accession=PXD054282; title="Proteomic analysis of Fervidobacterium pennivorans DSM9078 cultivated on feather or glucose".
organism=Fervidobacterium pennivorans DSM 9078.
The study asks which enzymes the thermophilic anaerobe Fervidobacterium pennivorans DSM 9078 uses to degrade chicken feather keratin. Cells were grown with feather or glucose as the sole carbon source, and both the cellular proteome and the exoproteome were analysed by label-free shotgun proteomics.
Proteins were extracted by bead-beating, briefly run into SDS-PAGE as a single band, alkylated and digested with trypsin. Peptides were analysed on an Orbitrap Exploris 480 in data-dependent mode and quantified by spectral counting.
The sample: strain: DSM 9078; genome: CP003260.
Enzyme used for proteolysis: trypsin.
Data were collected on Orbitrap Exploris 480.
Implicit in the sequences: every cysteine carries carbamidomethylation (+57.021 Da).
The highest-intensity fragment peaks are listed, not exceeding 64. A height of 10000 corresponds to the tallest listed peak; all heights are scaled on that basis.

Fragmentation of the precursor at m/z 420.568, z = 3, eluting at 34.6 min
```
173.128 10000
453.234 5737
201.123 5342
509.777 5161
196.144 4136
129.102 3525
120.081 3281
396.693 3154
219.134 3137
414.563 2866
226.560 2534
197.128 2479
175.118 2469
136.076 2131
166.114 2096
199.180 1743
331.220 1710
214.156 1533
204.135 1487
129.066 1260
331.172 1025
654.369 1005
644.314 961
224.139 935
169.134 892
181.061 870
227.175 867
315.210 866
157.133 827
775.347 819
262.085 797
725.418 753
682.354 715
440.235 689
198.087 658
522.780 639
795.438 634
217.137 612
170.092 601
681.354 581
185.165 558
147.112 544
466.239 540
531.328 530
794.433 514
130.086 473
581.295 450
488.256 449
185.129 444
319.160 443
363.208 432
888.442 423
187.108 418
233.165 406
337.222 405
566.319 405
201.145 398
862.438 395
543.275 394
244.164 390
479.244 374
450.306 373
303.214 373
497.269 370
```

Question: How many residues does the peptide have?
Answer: A total of 10 residues.

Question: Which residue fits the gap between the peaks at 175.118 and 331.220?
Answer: The gap comes to 156.102. The residue that fits is arginine (R), residue mass 156.101.

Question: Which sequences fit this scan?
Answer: QIILMTNDRR (confidence 99%)

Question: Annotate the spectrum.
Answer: y2(2+) at 166.114 | y1 at 175.118 | a2 at 214.156 | b2-18 at 224.139 | y5(2+) at 331.172 | y2 at 331.220 | b3-18 at 337.222 | y6(2+) at 396.693 | p-18(3+) at 414.563 | b4-18 at 450.306 | y7(2+) at 453.234 | y8(2+) at 509.777 | y9(2+) at 566.319 | y5-17 at 644.314 | y6-17 at 775.347 | y7-17 at 888.442

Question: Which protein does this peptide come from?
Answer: Rad50/SbcC-type AAA domain-containing protein (Ferpe_1043, H9UCA7), residues 794 to 803.